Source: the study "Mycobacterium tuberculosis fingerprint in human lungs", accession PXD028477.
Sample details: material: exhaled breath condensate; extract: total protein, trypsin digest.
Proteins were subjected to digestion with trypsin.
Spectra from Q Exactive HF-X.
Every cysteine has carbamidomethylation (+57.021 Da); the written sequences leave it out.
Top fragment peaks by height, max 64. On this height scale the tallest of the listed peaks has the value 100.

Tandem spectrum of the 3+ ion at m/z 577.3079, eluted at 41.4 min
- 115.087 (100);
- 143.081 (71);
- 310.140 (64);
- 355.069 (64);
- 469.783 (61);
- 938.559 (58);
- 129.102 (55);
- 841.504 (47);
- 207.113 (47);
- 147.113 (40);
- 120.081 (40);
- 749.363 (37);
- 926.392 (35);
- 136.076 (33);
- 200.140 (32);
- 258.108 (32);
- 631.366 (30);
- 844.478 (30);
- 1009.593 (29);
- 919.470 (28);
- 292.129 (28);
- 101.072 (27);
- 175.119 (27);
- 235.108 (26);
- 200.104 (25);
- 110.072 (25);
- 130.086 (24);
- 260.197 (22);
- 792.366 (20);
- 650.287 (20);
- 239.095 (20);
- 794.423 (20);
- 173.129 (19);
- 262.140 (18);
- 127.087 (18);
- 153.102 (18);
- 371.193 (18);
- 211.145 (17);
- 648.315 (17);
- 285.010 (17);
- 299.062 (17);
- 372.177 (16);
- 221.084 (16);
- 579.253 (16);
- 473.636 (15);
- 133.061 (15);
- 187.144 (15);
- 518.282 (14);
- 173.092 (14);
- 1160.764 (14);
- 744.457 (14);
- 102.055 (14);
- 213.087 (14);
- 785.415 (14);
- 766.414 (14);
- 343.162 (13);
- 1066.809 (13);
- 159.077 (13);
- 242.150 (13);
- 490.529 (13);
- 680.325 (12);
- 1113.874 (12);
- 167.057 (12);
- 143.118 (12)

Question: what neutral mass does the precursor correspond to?
Subtract 1.00728 from the m/z and multiply the result by 3: 1728.902 Da.

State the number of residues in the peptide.
Residue count: 17.

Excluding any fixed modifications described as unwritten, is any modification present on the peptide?
No, none to report.

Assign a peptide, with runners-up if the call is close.
AAGPADHTAPPIIEELK
How sure: 99%
Runners-up: none in contention

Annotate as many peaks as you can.
mz,ion
102.055,imm E
110.072,imm H
115.087,a2
129.102,y1-H2O
130.086,y1-NH3
143.081,b2
147.113,y1
200.104,b3
260.197,y2
372.177,internal IEE
469.783,y8²⁺
518.282,y4
631.366,y5
744.457,y6
785.415,y15-H2O²⁺
792.366,b9
794.423,y15²⁺
841.504,y7
938.559,y8
1009.593,y9

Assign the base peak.
Peak m/z 115.087 -> a2: the first 2 residues (AA), charge 1+, minus CO.

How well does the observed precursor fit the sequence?
The computed m/z is 577.3088; the error is therefore -1.6 ppm.

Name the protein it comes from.
Probable acyl-CoA dehydrogenase FadE2 (fadE2, P96831, Mycobacterium tuberculosis), residues 37 to 53.